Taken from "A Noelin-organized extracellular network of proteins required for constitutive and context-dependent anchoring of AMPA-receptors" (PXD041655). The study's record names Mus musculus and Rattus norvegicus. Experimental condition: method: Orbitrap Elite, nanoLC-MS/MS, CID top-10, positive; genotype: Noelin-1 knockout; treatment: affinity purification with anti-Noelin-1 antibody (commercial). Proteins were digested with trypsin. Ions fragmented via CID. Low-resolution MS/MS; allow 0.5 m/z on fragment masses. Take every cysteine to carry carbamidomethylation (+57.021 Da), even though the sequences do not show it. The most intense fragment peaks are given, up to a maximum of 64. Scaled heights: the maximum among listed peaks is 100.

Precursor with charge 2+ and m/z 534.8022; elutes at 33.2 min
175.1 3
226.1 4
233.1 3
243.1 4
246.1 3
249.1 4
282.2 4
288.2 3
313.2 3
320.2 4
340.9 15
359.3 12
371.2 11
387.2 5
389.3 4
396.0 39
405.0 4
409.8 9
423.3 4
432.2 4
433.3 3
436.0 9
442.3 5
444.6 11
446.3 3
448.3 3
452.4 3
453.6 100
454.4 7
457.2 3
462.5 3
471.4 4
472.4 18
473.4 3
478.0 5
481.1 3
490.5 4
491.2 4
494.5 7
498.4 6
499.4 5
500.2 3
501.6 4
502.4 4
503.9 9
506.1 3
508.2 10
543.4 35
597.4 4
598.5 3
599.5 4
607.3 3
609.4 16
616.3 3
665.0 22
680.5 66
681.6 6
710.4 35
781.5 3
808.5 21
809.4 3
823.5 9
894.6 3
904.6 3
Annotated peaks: 175.1 = y1 +R; 288.2 = y2 +L; 359.3 = y3 +A; 472.4 = y4 +L; 543.4 = y5 +A; 680.5 = y6 +H; 340.9 = y6^2; 808.5 = y7 +Q; 453.6 = y8^2 +P; 389.3 = b3 +YPQ; 597.4 = b5 +HA; 710.4 = b6 +L; 781.5 = b7 +A; 894.6 = b8 +L; 243.1 = b2-H2O; 371.2 = b3-H2O; 508.2 = b4-H2O; 233.1 = a2; 473.4 = y4+i; 681.6 = y6+i; 809.4 = y7+i
Leading candidate: YPQHALALR
Reliability: secure, 99%
Chemical formula: C49H77N15O12; Calculated mass: 1067.5876 Da; Precursor mass error: +2.1 ppm; Intensity explained: 58%; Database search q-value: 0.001; Measured neutral mass: 1067.590 Da